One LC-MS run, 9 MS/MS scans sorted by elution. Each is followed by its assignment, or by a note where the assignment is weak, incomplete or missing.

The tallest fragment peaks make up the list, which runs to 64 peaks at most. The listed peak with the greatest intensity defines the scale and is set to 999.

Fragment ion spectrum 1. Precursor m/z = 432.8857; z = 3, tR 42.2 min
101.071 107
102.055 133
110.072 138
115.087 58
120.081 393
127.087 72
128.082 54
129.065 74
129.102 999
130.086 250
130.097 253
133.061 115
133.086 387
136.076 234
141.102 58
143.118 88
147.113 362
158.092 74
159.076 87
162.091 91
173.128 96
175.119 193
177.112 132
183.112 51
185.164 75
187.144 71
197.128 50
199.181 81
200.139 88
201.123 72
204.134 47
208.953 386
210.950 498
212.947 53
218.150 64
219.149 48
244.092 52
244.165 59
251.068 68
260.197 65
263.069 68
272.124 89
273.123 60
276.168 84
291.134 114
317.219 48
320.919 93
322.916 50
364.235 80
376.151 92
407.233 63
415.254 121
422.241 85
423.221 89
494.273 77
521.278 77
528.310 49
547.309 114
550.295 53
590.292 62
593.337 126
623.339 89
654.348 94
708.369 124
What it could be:
1) KAFQDNANM(+15.99)LK as its M+1 isotope (confident)
Intensity explained: 30%
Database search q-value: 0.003
Precursor neutral mass: 1295.635 Da (M+1 peak)
Order taken from the database: K1-A2, F3-D5, N6-A7
Ion assignments: 101.07 (Q immonium), 120.08 (F immonium), 129.10 (y1-H2O), 130.09 (y1-NH3), 147.11 (y1), 183.11 (b2-NH3), 200.14 (b2), 260.20 (y2), 407.23 (y3), 521.28 (y4), 590.29 (b5)

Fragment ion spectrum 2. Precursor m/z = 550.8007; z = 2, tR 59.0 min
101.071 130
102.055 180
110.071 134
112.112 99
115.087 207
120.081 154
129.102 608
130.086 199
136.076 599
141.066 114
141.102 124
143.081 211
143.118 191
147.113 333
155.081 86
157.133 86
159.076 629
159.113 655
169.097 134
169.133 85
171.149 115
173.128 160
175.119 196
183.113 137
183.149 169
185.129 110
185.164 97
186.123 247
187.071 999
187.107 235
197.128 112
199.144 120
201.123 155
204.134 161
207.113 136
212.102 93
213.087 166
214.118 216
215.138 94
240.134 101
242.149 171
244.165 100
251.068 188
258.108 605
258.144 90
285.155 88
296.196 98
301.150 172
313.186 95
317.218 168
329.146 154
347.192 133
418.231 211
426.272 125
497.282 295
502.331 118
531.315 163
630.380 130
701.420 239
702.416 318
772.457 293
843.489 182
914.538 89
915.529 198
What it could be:
1) N(+0.98)AAAAAVLAAEK (confident)
Intensity explained: 45%
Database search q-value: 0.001
Precursor neutral mass: 1099.587 Da
Order taken from the database: N1-A2, A10-E11
Ion assignments: 102.06 (E immonium), 129.10 (y1-H2O), 130.09 (y1-NH3), 147.11 (y1), 159.08 (a2), 187.07 (b2), 214.12 (int. AAA), 242.15 (int. AAV), 258.11 (b3), 258.14 (y2-H2O), 285.16 (int. AAAA), 301.15 (a4), 313.19 (int. AAAV), 329.15 (b4), 347.19 (y3), 418.23 (y4), 531.32 (y5), 630.38 (y6), 701.42 (y7), 772.46 (y8), 843.49 (y9), 914.54 (y10)

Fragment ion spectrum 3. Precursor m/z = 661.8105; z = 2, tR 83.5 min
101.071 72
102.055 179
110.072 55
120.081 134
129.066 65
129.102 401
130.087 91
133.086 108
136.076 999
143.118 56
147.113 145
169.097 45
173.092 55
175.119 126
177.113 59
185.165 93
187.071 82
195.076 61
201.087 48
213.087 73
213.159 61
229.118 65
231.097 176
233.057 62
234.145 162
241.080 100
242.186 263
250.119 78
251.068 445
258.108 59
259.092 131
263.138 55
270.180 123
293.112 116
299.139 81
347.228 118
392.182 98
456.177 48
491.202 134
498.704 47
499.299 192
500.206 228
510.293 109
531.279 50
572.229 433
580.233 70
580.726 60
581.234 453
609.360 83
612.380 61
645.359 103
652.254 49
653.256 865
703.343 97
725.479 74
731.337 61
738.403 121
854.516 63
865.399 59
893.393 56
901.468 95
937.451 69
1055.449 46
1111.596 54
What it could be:
1) EEYYEVYLSK (confident)
Intensity explained: 34%
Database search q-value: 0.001
Precursor neutral mass: 1321.606 Da
Order taken from the database: none
Ion assignments: 102.06 (a1), 129.10 (y1-H2O), 130.09 (y1-NH3), 136.08 (Y immonium), 147.11 (y1), 231.10 (a2), 234.15 (y2), 241.08 (b2-H2O), 259.09 (b2), 347.23 (y3), 392.18 (int. YEV), 456.18 (int. EYY), 510.29 (y4), 609.36 (y5), 738.40 (y6), 901.47 (y7)

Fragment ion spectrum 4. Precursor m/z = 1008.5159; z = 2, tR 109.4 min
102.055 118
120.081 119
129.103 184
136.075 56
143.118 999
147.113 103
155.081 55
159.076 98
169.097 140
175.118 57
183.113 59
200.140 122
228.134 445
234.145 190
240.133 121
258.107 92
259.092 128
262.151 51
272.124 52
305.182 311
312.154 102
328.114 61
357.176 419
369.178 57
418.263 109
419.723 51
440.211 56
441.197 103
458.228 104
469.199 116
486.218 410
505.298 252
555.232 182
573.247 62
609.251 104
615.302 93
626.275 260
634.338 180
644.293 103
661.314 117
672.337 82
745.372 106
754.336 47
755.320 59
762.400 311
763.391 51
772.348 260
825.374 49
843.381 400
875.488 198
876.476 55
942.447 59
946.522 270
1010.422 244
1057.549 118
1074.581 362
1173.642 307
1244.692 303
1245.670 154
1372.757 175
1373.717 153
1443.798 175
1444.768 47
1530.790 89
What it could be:
1) (+57.02)-LGEESAQAVQAIQESIASK (leaning)
Precursor neutral mass: 2015.017 Da
Ion assignments: 102.06 (E immonium), 129.10 (y1-H2O), 143.12 (a1), 147.11 (y1), 159.08 (int. SA), 200.14 (a2), 228.13 (b2), 234.15 (y2), 258.11 (int. QE), 259.09 (int. EE), 305.18 (y3), 357.18 (b3), 418.26 (y4), 458.23 (a4), 486.22 (b4), 505.30 (y5), 555.23 (b5-H2O), 573.25 (b5), 626.28 (b6-H2O), 634.34 (y6), 644.29 (b6), 745.37 (y7-NH3), 754.34 (b7-H2O), 755.32 (b7-NH3), 762.40 (y7), 772.35 (b7), 825.37 (b8-H2O), 843.38 (b8), 875.49 (y8), 942.45 (b9), 946.52 (y9), 1057.55 (y10-NH3), 1074.58 (y10), 1173.64 (y11), 1244.69 (y12), 1372.76 (y13), 1443.80 (y14), 1530.79 (y15)

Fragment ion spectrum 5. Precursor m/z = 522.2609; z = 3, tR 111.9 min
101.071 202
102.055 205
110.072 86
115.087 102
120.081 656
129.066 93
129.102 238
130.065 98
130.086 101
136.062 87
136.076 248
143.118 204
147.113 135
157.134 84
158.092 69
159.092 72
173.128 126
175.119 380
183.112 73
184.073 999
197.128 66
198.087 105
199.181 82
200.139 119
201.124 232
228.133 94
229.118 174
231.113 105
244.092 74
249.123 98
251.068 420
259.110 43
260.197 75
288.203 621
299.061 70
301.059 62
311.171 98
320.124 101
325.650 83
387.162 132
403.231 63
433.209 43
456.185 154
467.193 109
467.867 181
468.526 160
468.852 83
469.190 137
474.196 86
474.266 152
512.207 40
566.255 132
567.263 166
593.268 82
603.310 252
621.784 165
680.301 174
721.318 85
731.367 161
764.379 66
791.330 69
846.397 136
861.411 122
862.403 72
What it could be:
1) EFQSIIDGAEADLR as its M+1 isotope (confident)
Intensity explained: 33%
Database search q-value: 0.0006
Precursor neutral mass: 1563.761 Da (M+1 peak)
Order taken from the database: E1-I6, G8-A9
Ion assignments: 101.07 (Q immonium), 102.06 (a1), 120.08 (F immonium), 158.09 (y1-NH3), 175.12 (y1), 244.09 (int. DGA), 249.12 (a2), 259.11 (b2-H2O), 288.20 (y2), 387.16 (b3-H2O), 403.23 (y3), 474.20 (b4-H2O), 474.27 (y4), 603.31 (y5), 731.37 (y7), 846.40 (y8)

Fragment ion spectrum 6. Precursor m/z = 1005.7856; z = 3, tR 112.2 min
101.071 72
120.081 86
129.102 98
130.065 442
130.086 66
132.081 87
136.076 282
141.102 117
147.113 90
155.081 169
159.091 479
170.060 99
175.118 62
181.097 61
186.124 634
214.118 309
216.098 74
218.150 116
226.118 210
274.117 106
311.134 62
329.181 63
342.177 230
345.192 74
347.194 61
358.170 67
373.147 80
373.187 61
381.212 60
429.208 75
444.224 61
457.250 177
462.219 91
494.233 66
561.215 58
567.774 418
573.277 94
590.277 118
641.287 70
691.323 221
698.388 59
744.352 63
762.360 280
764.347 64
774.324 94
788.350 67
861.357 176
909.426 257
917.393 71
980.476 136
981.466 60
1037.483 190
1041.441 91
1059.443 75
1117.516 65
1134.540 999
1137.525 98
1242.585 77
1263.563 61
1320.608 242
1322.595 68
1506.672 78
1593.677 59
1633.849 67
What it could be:
1) (+57.02)-GVQSTEDSPTLSYSWGEPGAFATQDEAK (leaning)
Precursor neutral mass: 3014.335 Da
Ion assignments: 101.07 (Q immonium), 120.08 (F immonium), 129.10 (y1-H2O), 130.09 (y1-NH3), 136.08 (Y immonium), 147.11 (y1), 155.08 (int. PG), 159.09 (W immonium), 186.12 (a2), 214.12 (b2), 216.10 (int. QS), 218.15 (y2), 226.12 (int. PGA), 274.12 (int. SW), 329.18 (y3-H2O), 342.18 (b3), 347.19 (y3), 373.15 (int. WGE), 373.19 (int. PGAF), 429.21 (b4), 444.22 (int. PGAFA), 462.22 (y4), 567.77 (y11^2), 590.28 (y5), 641.29 (b6-H2O), 691.32 (y6), 744.35 (y7-H2O), 762.36 (y7), 774.32 (b7), 788.35 (y15-H2O^2), 861.36 (b8), 909.43 (y8), 980.48 (y9), 1037.48 (y10), 1041.44 (b10-H2O), 1117.52 (y11-NH3), 1134.54 (y11), 1320.61 (y13), 1506.67 (y14)

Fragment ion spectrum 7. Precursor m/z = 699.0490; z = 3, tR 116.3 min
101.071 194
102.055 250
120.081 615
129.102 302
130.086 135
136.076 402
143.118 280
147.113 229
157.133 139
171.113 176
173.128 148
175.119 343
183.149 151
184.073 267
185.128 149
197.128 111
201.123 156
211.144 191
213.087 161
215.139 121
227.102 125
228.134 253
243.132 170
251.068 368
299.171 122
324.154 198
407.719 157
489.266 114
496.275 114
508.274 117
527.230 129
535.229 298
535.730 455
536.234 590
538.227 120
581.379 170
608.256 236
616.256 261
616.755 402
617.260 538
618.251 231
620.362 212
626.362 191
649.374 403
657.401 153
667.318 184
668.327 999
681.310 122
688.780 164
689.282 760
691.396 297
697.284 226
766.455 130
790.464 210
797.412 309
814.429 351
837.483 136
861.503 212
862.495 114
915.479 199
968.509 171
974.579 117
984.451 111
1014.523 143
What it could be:
1) AGVAVDANVPPEIAVAATSTLK as its M+1 isotope (leaning)
2) AGVAVDAN(+0.98)VPPEIAVAATSTLK (doubtful)
Deamidation and a 13C precursor both add about 1 Da.
Precursor neutral mass: 2094.125 Da (M+1 peak)
Ion assignments for the leading candidate: 101.07 (a2), 102.06 (E immonium), 129.10 (y1-H2O), 130.09 (y1-NH3), 147.11 (y1), 228.13 (b3), 299.17 (b4), 620.36 (y6), 649.37 (y13^2), 691.40 (y7), 790.46 (y8), 797.41 (b9), 861.50 (y9), 974.58 (y10)

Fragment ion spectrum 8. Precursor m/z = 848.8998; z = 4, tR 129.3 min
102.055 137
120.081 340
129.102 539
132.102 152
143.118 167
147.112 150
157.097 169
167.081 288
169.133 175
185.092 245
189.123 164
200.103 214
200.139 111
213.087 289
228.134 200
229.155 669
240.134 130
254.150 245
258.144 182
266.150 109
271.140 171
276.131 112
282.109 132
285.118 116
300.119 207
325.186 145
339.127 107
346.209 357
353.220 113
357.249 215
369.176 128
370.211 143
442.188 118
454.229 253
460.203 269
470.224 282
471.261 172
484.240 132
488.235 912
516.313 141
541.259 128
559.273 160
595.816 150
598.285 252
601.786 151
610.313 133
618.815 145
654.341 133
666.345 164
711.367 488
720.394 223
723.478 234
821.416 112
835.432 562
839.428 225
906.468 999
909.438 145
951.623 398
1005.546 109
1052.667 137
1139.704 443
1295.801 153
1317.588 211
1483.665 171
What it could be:
1) QAAVTPAAEISNTAFDSAPVGVSAASSGSDGSPDSGL as its M+1 isotope (tentative)
Precursor neutral mass: 3391.570 Da (M+1 peak)
Ion assignments: 102.06 (E immonium), 120.08 (F immonium), 132.10 (y1), 189.12 (y2), 200.10 (b2), 240.13 (int. PAA), 254.15 (int. PVG), 258.14 (y3-H2O), 271.14 (b3), 282.11 (int. SPD-H2O), 300.12 (int. SPD), 325.19 (int. APVG), 353.22 (int. PVGV), 369.18 (int. PAAE), 370.21 (b4), 454.23 (b5-NH3), 470.22 (y5-H2O), 471.26 (b5), 488.24 (y5), 821.42 (b9-H2O), 839.43 (b9)

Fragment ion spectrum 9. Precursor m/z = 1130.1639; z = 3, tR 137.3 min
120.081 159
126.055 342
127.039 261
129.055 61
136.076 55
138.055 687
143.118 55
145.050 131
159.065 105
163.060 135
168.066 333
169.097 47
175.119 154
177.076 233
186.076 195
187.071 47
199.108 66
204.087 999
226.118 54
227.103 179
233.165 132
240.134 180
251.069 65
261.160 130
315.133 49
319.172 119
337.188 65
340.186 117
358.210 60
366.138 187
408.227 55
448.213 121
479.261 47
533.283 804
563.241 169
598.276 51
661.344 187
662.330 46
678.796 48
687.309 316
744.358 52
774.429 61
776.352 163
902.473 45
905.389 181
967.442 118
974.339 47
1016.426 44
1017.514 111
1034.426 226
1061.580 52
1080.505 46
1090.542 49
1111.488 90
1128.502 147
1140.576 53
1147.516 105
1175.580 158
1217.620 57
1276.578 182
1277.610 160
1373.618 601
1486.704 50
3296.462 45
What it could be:
1) LGLSIDEEAGGEGEAGADDDLPELEENVDEGSR as its M+1 isotope (fairly confident)
Intensity explained: 26%
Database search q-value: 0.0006
Precursor neutral mass: 3387.470 Da (M+1 peak)
Order taken from the database: L1-D20, N27-V28, G31-S32
Ion assignments: 143.12 (a2), 175.12 (y1), 319.17 (y3), 340.19 (int. LPE), 448.21 (y4), 563.24 (y5), 678.80 (y12-NH3^2), 687.31 (y12^2), 776.35 (y7), 905.39 (y8), 1016.43 (y9-H2O), 1034.43 (y9), 1147.52 (y10), 1276.58 (y11), 1373.62 (y12), 1486.70 (y13)

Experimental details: The biological source of the sample is Chlorella vulgaris. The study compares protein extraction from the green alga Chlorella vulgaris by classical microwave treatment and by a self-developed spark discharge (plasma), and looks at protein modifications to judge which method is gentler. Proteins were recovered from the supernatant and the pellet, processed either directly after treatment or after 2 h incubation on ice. Digest: trypsin. Setup: Q Exactive, HCD.